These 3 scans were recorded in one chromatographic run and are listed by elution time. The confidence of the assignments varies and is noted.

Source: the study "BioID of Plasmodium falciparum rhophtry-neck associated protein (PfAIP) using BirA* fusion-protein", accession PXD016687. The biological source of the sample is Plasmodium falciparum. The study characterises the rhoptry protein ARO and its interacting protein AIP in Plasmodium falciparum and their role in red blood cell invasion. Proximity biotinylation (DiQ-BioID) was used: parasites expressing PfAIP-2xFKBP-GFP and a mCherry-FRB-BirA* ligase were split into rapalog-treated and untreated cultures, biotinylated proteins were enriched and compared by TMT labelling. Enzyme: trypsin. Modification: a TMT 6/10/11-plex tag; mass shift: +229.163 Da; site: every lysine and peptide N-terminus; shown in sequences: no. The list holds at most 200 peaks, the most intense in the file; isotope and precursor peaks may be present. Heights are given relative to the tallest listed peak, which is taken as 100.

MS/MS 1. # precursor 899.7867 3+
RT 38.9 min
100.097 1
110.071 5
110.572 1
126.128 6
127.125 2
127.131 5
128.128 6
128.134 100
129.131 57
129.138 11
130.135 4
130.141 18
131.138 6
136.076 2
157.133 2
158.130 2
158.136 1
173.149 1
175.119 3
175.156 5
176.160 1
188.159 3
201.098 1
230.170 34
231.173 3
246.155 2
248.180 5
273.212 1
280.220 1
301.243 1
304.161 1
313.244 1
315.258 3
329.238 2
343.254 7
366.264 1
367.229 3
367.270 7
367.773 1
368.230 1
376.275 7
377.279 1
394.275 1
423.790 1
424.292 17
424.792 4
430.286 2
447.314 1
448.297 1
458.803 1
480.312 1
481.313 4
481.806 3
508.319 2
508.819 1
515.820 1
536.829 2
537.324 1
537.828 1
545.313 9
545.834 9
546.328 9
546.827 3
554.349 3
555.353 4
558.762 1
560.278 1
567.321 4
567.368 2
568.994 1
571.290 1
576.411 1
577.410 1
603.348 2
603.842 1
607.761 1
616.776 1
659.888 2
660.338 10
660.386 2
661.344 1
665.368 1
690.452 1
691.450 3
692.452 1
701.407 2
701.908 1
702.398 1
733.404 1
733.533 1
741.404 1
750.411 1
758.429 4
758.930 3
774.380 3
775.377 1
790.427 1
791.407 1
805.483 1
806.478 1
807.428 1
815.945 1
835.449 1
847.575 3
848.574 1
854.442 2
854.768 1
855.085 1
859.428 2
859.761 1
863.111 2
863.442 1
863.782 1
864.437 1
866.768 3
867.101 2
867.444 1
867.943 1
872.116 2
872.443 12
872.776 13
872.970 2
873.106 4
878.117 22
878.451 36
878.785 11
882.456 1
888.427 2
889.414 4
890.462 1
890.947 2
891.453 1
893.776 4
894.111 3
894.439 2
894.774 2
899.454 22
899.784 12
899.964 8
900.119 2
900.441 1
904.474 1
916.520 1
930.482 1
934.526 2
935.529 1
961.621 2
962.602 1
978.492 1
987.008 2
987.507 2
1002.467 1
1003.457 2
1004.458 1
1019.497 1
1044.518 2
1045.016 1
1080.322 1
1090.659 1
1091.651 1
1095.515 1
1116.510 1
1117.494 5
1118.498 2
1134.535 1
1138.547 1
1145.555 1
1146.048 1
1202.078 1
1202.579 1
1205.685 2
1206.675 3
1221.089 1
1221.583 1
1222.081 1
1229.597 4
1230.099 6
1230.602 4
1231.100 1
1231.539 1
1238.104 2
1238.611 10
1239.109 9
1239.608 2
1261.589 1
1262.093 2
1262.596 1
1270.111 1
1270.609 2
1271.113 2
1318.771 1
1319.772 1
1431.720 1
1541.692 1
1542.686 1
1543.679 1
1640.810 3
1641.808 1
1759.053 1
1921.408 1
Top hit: LSDDNNNN(+0.98)NM(+15.99)IDENNKK isolated at M+1
Probability: 60%
Other contenders: LSDDNN(+0.98)NNNM(+15.99)IDENNKK isolated at M+1 (prob. 30%)
What each peak is, assuming the first: 126.128 = reporter ion, 127.125 = reporter ion, 127.131 = reporter ion, 128.128 = reporter ion, 128.134 = reporter ion, 129.131 = reporter ion, 129.138 = reporter ion, 130.135 = reporter ion, 130.141 = reporter ion, 131.138 = reporter ion, 230.170 = whole tag, 231.173 = whole tag isotope, 315.258 = a1, 343.254 = b1, 367.270 = y2^2, 367.773 = y2^2 isotope, 376.275 = y1, 377.279 = y1 isotope, 424.292 = y3^2, 424.792 = y3^2 isotope, 430.286 = b2, 481.313 = y4^2, 536.829 = y5-H2O^2, 537.324 = y5-NH3^2, 537.828 = y5-NH3^2 isotope, 545.313 = b3, 545.834 = y5^2, 603.348 = y6^2, 659.888 = y7^2, 660.338 = b4, 660.386 = y7^2 isotope, 661.344 = b4 isotope, 701.407 = y8-CH4SO^2, 701.908 = y8-CH4SO^2 isotope, 733.404 = y8^2, 733.533 = y2, 758.429 = y9-CH4SO^2, 758.930 = y9-CH4SO^2 isotope, 774.380 = b5, 775.377 = b5 isotope, 790.427 = y9^2, 847.575 = y3, 848.574 = y3 isotope, 878.117 = prec-CH4SO^3, 878.451 = prec-CH4SO^3 isotope, 878.785 = prec-CH4SO^3 2nd isotope, 888.427 = b6, 893.776 = prec-NH3^3, 894.111 = prec-NH3^3 isotope, 894.439 = prec-NH3^3 2nd isotope, 894.774 = prec-NH3^3 3rd isotope, 899.454 = prec^3, 899.784 = prec^3 isotope, 900.119 = prec^3 2nd isotope, 961.621 = y4, 1002.467 = b7, 1090.659 = y5, 1117.494 = b8, 1118.498 = b8 isotope, 1205.685 = y6, 1231.539 = b9, 1318.771 = y7, 1319.772 = y7 isotope, 1542.686 = b12-CH4SO, 1543.679 = b12-CH4SO isotope

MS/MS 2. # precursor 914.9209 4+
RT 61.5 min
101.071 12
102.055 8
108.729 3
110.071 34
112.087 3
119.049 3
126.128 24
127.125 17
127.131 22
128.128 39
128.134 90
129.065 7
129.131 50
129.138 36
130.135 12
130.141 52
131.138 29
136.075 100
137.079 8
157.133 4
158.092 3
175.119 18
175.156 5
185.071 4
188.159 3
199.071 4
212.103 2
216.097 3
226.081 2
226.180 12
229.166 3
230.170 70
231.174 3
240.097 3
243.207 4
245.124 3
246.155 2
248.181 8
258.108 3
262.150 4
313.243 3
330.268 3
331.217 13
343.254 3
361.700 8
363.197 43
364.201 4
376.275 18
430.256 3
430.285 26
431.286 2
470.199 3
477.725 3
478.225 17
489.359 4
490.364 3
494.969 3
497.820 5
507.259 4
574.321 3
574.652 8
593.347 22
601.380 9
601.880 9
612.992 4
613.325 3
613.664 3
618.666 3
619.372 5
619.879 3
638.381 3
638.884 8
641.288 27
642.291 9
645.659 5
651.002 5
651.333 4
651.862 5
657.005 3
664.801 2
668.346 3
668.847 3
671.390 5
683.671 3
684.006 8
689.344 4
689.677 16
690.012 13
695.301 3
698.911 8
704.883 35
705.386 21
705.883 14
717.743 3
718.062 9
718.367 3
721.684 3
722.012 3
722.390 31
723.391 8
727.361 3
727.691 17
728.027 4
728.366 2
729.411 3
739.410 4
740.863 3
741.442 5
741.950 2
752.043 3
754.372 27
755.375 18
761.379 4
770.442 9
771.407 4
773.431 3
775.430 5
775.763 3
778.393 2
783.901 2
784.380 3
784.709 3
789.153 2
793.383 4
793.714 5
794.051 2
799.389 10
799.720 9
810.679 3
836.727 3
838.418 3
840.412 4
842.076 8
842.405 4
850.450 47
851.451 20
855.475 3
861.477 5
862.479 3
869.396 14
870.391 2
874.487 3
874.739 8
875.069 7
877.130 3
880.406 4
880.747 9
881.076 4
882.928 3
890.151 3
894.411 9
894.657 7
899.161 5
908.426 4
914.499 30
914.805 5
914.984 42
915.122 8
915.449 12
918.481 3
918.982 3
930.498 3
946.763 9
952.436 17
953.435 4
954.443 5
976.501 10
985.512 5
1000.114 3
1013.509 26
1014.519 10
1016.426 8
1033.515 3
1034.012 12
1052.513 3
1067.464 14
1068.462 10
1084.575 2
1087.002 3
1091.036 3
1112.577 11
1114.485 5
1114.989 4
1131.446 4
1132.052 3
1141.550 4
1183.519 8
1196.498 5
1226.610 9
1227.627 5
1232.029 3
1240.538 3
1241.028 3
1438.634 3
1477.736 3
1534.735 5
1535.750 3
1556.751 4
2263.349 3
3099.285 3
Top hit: TVYEQYVNHKDDN(+0.98)NTNEDM(+15.99)DLYDTSR isolated at M+2
Probability: 50%
Other contenders: TVYEQYVN(+0.98)HKDDNNTNEDM(+15.99)DLYDTSR isolated at M+2 (prob. 15%); TVYEQYVNHKDDNN(+0.98)TNEDM(+15.99)DLYDTSR isolated at M+2 (prob. 10%); TVYEQYVNHKDDNNTN(+0.98)EDM(+15.99)DLYDTSR isolated at M+2 (prob. 5%)
What each peak is, assuming the first: 101.071 = Q immonium, 102.055 = E immonium, 110.071 = H immonium, 112.087 = R-NH3 immonium, 126.128 = reporter ion, 127.125 = reporter ion, 127.131 = reporter ion, 128.128 = reporter ion, 128.134 = reporter ion, 129.131 = reporter ion, 129.138 = reporter ion, 130.135 = reporter ion, 130.141 = reporter ion, 131.138 = reporter ion, 136.075 = Y immonium, 137.079 = Y immonium isotope, 158.092 = y1-NH3, 175.119 = y1, 216.097 = internal NT, 230.170 = whole tag, 231.174 = whole tag isotope, 240.097 = internal EQ-H2O, 245.124 = y2-NH3, 258.108 = internal EQ, 262.150 = y2, 331.217 = b1, 363.197 = y3, 364.201 = y3 isotope, 430.285 = b2, 431.286 = b2 isotope, 478.225 = y4, 574.321 = b10^3, 574.652 = b10^3 isotope, 593.347 = b3, 641.288 = y5, 642.291 = y5 isotope, 651.002 = b12^3, 651.333 = b12^3 isotope, 689.344 = b13^3, 689.677 = b13^3 isotope, 690.012 = b13^3 2nd isotope, 722.390 = b4, 723.391 = b4 isotope, 727.361 = b14^3, 727.691 = b14^3 isotope, 728.027 = b14^3 2nd isotope, 728.366 = b14^3 3rd isotope, 754.372 = y6, 755.375 = y6 isotope, 842.076 = b17^3, 842.405 = b17^3 isotope, 850.450 = b5, 851.451 = b5 isotope, 869.396 = y7, 880.406 = b18^3, 880.747 = b18^3 isotope, 881.076 = b18^3 2nd isotope, 918.481 = b11^2, 918.982 = b11^2 isotope, 952.436 = y8-CH4SO, 953.435 = y8-CH4SO isotope, 954.443 = y8-CH4SO 2nd isotope, 985.512 = a6, 1013.509 = b6, 1014.519 = b6 isotope, 1016.426 = y8, 1033.515 = b13^2, 1034.012 = b13^2 isotope, 1067.464 = y9-CH4SO, 1068.462 = y9-CH4SO isotope, 1112.577 = b7, 1132.052 = b15-H2O^2, 1196.498 = y10-CH4SO, 1226.610 = b8

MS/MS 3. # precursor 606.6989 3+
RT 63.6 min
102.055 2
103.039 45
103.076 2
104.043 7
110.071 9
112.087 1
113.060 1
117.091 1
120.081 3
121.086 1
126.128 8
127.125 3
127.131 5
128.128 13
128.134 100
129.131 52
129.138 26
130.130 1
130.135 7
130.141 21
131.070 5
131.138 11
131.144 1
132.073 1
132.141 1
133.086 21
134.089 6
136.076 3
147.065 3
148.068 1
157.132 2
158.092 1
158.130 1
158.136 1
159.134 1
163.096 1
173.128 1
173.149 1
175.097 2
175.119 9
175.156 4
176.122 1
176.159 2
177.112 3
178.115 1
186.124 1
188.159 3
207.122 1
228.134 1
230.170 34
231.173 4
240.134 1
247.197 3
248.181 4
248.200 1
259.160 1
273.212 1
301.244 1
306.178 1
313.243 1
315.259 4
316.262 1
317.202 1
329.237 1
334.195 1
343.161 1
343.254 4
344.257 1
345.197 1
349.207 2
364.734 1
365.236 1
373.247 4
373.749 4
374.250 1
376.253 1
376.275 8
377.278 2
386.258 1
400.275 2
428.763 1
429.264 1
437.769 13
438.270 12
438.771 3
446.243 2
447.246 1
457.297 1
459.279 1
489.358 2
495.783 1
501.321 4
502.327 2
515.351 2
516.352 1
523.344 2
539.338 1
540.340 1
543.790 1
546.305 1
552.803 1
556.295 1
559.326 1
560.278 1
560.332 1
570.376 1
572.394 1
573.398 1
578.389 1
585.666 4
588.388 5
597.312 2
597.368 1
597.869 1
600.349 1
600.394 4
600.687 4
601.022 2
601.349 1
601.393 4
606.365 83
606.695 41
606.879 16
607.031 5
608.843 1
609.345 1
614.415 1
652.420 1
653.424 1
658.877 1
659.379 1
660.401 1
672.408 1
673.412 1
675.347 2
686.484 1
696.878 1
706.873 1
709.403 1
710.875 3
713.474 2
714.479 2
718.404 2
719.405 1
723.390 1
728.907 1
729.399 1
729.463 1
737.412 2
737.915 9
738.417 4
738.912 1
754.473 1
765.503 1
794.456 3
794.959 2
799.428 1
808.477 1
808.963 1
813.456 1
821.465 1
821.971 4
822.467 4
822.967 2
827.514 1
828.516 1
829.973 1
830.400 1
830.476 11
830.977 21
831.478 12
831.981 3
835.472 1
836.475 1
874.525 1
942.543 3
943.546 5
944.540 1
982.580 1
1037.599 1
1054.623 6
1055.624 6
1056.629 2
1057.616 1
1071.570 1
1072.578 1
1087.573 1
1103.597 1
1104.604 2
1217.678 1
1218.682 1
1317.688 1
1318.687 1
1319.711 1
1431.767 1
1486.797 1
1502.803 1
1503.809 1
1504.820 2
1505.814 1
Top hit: IGTVLNDENVKR isolated at M+2
Probability: 75%
Other contenders: IGTVLN(+0.98)DENVKR isolated at M+1 (prob. 20%)
What each peak is, assuming the first: 102.055 = E immonium, 112.087 = R-NH3 immonium, 126.128 = reporter ion, 127.125 = reporter ion, 127.131 = reporter ion, 128.128 = reporter ion, 128.134 = reporter ion, 129.131 = reporter ion, 129.138 = reporter ion, 130.130 = reporter ion, 130.135 = reporter ion, 130.141 = reporter ion, 131.138 = reporter ion, 131.144 = reporter ion, 132.141 = reporter ion isotope, 158.092 = y1-NH3, 175.119 = y1, 176.122 = y1 isotope, 230.170 = whole tag, 231.173 = whole tag isotope, 315.259 = a1, 316.262 = a1 isotope, 343.254 = b1, 344.257 = b1 isotope, 364.734 = y4-NH3^2, 365.236 = y4-NH3^2 isotope, 373.247 = y4^2, 373.749 = y4^2 isotope, 374.250 = y4^2 2nd isotope, 400.275 = b2, 428.763 = y5-H2O^2, 429.264 = y5-H2O^2 isotope, 437.769 = y5^2, 438.270 = y5^2 isotope, 438.771 = y5^2 2nd isotope, 501.321 = b3, 502.327 = b3 isotope, 515.351 = y2-NH3, 516.352 = y2-NH3 isotope, 543.790 = y7-NH3^2, 572.394 = a4, 573.398 = a4 isotope, 600.349 = prec-NH3^3, 600.394 = b4, 600.687 = prec-NH3^3 isotope, 601.022 = prec-NH3^3 2nd isotope, 608.843 = y8^2, 609.345 = y8^2 isotope, 614.415 = y3-NH3, 713.474 = b5, 714.479 = b5 isotope, 728.907 = y11-NH3^2, 737.412 = y11^2, 737.915 = y11^2 isotope, 738.417 = y11^2 2nd isotope, 738.912 = y11^2 3rd isotope, 827.514 = b6, 828.516 = b6 isotope, 874.525 = y5, 942.543 = b7, 943.546 = b7 isotope, 1103.597 = y7, 1104.604 = y7 isotope